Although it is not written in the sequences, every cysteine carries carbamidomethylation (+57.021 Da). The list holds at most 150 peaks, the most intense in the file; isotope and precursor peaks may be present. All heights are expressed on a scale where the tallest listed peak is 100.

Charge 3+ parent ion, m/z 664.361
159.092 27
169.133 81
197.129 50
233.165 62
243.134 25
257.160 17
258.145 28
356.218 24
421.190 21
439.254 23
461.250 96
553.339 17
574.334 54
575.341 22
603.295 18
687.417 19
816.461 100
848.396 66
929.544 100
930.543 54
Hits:
1. FLCTVSGTPVIEIIWQK (prob. 90%)
PTMs: only the fixed ones; Calculated mass: 1990.0598 Da; Matched intensity: 98%; Bond coverage: 6 of 16; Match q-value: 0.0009
Fragment matches: Imm-W at 159.092, PV-CO internal at 169.133, PV internal at 197.129, a2 at 233.165, IE internal at 243.134, y2-H2O at 257.160, y2-NH3 at 258.145, IEI internal at 356.218, b3 at 421.190, PVIE internal at 439.254, y3 at 461.250, y4 at 574.334, y4 M+1 at 575.341, b5-H2O at 603.295, y5 at 687.417, y6 at 816.461, b8-H2O at 848.396, y7 at 929.544, y7 M+1 at 930.543

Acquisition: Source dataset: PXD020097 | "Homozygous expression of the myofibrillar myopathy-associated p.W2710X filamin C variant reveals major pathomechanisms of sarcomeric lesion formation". Sample origin: Mus musculus. The proteins underwent trypsin digestion. These spectra were measured on Q Exactive.